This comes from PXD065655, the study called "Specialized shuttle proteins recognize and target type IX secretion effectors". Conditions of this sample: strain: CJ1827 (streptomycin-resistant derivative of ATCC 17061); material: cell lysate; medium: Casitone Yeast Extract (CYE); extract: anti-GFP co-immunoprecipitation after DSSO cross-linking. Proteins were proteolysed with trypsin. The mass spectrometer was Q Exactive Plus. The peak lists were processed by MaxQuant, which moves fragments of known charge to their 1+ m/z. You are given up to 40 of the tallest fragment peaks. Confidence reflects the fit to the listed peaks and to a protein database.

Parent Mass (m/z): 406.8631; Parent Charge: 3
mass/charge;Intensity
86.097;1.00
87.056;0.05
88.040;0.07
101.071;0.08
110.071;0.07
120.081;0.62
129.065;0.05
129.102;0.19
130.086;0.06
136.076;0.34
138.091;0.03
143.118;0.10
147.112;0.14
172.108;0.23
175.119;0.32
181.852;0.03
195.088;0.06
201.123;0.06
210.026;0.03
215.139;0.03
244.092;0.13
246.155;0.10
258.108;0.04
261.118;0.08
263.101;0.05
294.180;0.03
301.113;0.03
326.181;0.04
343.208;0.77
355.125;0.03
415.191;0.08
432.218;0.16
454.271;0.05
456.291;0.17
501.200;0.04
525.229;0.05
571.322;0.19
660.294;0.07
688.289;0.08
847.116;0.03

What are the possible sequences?
AGDQEFDLPAR 0.99

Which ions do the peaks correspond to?
  175.119 y1
  246.155 y2
  343.208 y3
  172.108 y3++
  456.291 y4
  571.322 y5
  129.065 b2
  244.092 b3
  326.181 y3-NH3
  355.125 b4-NH3
  101.071 a2
  258.108 int. QE
  263.101 int. FD
  301.113 int. GDQ
  86.097 Imm-L/I
  88.040 Imm-D
  120.081 Imm-F

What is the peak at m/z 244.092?
The peak at m/z 244.092 comes from b3, that is, the first 3 residues (AGD), charge 1+.

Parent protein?
Dipeptidyl-peptidase (SAMN05444388_103407, A0A1M5LBB3), residues 604 to 614.